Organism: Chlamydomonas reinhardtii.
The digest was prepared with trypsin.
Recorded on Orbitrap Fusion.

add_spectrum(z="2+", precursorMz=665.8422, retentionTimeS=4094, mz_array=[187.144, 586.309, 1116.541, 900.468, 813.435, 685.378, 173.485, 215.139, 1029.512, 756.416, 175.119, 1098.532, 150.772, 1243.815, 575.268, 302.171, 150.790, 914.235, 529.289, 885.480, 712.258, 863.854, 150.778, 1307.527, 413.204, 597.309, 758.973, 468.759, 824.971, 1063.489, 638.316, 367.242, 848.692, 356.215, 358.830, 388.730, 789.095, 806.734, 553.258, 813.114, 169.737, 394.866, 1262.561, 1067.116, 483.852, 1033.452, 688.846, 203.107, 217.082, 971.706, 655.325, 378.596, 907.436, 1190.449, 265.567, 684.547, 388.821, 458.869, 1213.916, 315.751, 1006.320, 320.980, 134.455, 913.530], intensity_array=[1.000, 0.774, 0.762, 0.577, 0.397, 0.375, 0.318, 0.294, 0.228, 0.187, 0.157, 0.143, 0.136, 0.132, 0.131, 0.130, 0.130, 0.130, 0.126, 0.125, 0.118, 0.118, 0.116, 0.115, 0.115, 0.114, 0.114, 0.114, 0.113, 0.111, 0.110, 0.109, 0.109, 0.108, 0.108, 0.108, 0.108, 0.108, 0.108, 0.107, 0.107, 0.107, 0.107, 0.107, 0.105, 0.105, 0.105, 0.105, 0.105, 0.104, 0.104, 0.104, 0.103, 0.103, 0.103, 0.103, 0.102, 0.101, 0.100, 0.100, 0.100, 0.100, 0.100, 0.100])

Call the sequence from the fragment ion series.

The precursor at m/z 665.8422 with charge 2+ has a neutral mass of 1329.670 Da.

y series, C-terminal end first, starting from the mass of water plus a proton (19.018):
y1 175.119: +156.101 = R
y? 529.289: +354.170 = an unassigned stretch
y? 586.309: +57.020 = G
y? 685.378: +99.069 = V
y? 756.416: +71.038 = A
y? 813.435: +57.019 = G
y? 900.468: +87.033 = S
y? 1029.512: +129.044 = E
y? 1116.541: +87.029 = S
How far from the last y ion to MH+? 214.14 = perhaps L/I + T (order unknown)

b ladder, read from the N-terminal end, beginning with a proton (1.007):
b2 215.139: +214.132 = perhaps L/I + T (order unknown)
b3 302.171: +87.032 = S
b? 575.268: +273.097 = perhaps S + W (order unknown)

Sequence with mass gaps: [214.132 Da]SESGAVG[354.170 Da]R.

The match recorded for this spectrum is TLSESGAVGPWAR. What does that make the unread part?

214.132: TL, 214.132 by calculation
354.170: PWA, 354.169 by calculation
The whole peptide comes to 1329.668 Da, against 1329.670 measured.

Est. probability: 0.99
Identified fragments: 187.14 -> a2, 586.31 -> y5, 1116.54 -> y11, 900.47 -> y9, 813.44 -> y8, 685.38 -> y6, 215.14 -> b2, 1029.51 -> y10, 756.42 -> y7, 175.12 -> y1, 1098.53 -> y11-H2O, 575.27 -> b6, 302.17 -> b3, 529.29 -> y4, 413.20 -> b4-H2O, 217.08 -> internal SE